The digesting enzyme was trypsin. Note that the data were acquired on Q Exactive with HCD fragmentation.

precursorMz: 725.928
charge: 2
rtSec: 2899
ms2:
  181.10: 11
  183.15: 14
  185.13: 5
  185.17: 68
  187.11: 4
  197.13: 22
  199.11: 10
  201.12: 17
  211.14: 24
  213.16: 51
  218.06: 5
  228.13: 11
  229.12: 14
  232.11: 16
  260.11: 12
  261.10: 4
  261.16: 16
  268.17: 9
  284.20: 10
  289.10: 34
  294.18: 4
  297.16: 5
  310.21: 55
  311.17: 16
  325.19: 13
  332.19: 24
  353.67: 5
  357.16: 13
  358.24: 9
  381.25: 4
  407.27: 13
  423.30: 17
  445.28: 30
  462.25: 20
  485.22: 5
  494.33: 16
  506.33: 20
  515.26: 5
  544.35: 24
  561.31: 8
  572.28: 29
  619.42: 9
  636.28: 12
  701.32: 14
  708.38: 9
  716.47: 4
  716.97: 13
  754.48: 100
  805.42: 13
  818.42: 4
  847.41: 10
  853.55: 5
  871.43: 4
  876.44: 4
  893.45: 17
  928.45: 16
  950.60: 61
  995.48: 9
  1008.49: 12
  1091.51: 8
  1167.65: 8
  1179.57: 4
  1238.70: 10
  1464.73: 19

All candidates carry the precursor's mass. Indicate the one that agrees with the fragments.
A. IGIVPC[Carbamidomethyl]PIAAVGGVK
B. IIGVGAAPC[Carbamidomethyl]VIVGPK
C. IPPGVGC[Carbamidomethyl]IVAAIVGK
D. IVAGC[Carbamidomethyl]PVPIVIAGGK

Which one? D, IVAGC[Carbamidomethyl]PVPIVIAGGK. Matched b and y ions by option: 2 for A, 2 for B, 1 for C and 11 for D.

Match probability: 99%
Peak labels: 261.16 [y3], 332.19 [y4], 445.28 [y5], 544.35 [y6], 754.48 [y8], 853.55 [y9], 950.60 [y10], 1167.65 [y12], 1238.70 [y13], 213.16 [b2], 284.20 [b3], 187.11 [y2-NH3], 185.17 [a2], 228.13 [VAG internal], 289.10 [AGC[Carbamidomethyl] internal], 294.18 [PVP internal], 310.21 [VPI internal], 357.16 [C[Carbamidomethyl]PV internal], 407.27 [PVPI internal], 423.30 [PIVI internal], 506.33 [PVPIV internal], 619.42 [PVPIVI internal]
Probable co-eluting peptide: SVPVQHPM[Oxidation]YIDGQFVTWR (3+, m/z 726.03): 462.25 [y3], 561.31 [y4], 708.38 [y5], 1008.49 [y8]